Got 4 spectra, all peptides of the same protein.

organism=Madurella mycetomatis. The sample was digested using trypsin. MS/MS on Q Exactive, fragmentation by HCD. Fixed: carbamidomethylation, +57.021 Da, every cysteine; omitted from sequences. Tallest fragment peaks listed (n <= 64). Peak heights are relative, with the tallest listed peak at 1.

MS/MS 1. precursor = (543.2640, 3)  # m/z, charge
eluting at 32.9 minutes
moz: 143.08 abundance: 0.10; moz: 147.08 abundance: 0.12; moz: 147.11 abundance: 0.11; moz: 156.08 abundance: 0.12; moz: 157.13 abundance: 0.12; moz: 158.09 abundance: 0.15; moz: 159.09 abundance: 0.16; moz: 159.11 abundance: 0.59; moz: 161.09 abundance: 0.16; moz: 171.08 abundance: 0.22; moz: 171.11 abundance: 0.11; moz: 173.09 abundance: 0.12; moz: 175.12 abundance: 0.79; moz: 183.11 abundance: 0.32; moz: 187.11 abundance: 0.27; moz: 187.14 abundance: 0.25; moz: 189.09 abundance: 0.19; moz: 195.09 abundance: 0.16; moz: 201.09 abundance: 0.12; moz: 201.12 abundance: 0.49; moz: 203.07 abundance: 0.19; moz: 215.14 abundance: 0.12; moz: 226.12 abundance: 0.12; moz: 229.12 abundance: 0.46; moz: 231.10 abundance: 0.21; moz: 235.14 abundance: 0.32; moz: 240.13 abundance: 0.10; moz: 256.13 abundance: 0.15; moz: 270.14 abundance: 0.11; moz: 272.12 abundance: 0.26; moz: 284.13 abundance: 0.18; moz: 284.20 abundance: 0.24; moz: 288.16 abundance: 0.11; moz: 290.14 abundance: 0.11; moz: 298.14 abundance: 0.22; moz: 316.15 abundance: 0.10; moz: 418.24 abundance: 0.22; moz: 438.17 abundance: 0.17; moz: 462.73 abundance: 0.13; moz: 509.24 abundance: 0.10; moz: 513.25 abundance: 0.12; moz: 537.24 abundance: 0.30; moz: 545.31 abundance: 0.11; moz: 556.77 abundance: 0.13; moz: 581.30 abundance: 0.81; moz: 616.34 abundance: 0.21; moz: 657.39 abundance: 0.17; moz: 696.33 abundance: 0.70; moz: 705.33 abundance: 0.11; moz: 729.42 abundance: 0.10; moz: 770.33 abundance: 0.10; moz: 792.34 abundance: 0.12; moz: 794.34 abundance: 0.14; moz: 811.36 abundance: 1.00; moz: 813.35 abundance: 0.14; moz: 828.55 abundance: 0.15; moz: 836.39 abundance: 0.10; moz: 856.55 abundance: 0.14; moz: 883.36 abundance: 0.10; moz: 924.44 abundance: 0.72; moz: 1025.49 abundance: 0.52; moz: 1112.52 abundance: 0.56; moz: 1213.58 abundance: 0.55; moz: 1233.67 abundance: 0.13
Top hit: IDSVTSTLDDYKDR
Chance of being right: 99%
What each peak is: y1 at 175.12, y2 at 290.14, y3 at 418.24, y4 at 581.30, y5 at 696.33, y6 at 811.36, y7 at 924.44, y7²⁺ at 462.73, y8 at 1025.49, y8²⁺ at 513.25, y9 at 1112.52, y9²⁺ at 556.77, y10 at 1213.58, b2 at 229.12, b3 at 316.15, y1-NH3 at 158.09, y6-NH3 at 794.34, b3-H2O at 298.14, a2 at 201.12, a3 at 288.16, int. SV-CO at 159.11, int. TS-CO at 161.09, int. TS-H2O at 171.08, int. SV at 187.11, int. TL-CO at 187.14, int. TS at 189.09, int. DS at 203.07, int. TL at 215.14

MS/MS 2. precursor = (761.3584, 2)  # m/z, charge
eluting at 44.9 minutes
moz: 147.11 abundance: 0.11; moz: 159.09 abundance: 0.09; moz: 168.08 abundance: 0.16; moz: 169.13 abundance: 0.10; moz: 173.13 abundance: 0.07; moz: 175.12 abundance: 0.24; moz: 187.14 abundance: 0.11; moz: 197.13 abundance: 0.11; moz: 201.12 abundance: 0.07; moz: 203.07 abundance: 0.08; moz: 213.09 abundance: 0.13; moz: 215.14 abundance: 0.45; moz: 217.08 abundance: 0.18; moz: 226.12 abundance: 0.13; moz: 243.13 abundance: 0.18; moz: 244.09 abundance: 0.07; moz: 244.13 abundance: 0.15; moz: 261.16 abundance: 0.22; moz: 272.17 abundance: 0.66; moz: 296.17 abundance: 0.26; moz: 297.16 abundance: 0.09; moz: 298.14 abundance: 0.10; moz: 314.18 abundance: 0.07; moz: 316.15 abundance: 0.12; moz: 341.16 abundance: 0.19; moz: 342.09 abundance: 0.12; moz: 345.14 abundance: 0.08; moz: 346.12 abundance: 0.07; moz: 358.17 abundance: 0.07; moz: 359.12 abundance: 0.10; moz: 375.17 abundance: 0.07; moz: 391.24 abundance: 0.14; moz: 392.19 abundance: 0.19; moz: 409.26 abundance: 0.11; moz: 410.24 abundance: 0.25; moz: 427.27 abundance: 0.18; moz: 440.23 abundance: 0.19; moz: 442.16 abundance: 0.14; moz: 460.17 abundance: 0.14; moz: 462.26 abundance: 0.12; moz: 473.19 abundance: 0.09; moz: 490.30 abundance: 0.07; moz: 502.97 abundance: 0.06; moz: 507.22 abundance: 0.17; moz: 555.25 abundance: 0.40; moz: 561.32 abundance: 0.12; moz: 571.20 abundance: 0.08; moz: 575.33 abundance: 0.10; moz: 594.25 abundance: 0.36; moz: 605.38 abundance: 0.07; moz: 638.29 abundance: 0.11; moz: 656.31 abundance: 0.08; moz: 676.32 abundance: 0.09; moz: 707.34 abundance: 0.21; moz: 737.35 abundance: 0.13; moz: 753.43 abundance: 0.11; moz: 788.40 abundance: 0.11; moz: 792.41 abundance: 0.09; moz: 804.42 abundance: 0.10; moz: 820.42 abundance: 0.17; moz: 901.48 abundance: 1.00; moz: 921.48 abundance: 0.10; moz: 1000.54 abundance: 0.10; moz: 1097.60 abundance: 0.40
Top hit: IEDDQTLLSDMNK
Chance of being right: 99%
What each peak is: y1 at 147.11, y2 at 261.16, y3 at 392.19, y4 at 507.22, y5 at 594.25, y6 at 707.34, y7 at 820.42, y8 at 921.48, b2 at 243.13, b3 at 358.17, b4 at 473.19, y2-NH3 at 244.13, y3-NH3 at 375.17, a2 at 215.14, int. LSD-H2O at 298.14, int. LSD at 316.15, int. DQT at 345.14, int. DDQ at 359.12, int. DDQT at 460.17

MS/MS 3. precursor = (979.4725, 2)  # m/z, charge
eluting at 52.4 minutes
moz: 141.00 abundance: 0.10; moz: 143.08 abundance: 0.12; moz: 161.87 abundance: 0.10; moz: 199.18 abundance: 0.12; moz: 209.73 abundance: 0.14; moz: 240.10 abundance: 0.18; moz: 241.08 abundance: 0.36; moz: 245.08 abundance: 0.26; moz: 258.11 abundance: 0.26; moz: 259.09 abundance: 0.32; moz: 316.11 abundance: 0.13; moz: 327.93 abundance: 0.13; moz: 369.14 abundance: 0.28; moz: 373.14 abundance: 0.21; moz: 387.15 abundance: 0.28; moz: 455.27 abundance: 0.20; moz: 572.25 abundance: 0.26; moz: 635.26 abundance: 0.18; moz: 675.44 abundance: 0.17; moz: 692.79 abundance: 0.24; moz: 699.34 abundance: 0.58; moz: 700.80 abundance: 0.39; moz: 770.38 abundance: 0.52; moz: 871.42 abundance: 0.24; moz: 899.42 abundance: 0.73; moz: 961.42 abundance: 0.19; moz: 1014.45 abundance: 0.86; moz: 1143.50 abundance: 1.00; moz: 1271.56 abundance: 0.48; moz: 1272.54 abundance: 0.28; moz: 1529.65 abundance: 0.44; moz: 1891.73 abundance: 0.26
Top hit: RGVAAEDAEDEQEELLIA
Chance of being right: 99%
What each peak is: b5 at 455.27, b7 at 699.34, b8 at 770.38, b9 at 899.42, b10 at 1014.45, b11 at 1143.50, b11²⁺ at 572.25, b12 at 1271.56, b13²⁺ at 700.80, b14 at 1529.65, int. AA at 143.08, int. EQ-H2O at 240.10, int. EE-H2O at 241.08, int. ED at 245.08, int. EQ at 258.11, int. EE at 259.09, int. AED at 316.11, int. EQE-H2O at 369.14, int. DEQ at 373.14, int. EQE at 387.15

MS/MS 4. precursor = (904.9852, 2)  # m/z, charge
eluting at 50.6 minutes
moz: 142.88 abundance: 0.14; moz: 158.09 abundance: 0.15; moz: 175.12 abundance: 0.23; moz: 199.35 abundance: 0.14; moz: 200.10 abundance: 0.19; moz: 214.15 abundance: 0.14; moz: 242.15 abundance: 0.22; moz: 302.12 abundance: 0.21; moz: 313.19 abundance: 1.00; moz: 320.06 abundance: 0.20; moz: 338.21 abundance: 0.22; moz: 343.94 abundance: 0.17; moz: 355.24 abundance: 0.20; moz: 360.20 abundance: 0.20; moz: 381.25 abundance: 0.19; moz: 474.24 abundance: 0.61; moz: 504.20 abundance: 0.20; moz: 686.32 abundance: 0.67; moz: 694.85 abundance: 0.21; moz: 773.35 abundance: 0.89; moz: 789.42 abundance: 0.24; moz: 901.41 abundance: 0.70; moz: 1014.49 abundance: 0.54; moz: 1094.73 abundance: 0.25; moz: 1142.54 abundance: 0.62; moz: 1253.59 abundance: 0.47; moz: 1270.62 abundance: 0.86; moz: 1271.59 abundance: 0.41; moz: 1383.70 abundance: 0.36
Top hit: LAQLLQQLQSPDNNAR
Chance of being right: 99%
What each peak is: y1 at 175.12, y3 at 360.20, y4 at 474.24, y6 at 686.32, y7 at 773.35, y8 at 901.41, y9 at 1014.49, y11 at 1270.62, y12 at 1383.70, b3 at 313.19, y1-NH3 at 158.09, y11-NH3 at 1253.59, int. AQ at 200.10, int. QL-CO at 214.15, int. QL at 242.15, int. QLL at 355.24

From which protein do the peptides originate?
Importin subunit beta-3 (MMYC01_207965, A0A175VUR9).

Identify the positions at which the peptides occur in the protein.
LAQLLQQLQSPDNNAR (12-27), IDSVTSTLDDYKDR (798-811), RGVAAEDAEDEQEELLIA (820-837), IEDDQTLLSDMNK (838-850).

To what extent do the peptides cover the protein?
Covered: 61 of 1097 residues = 6%.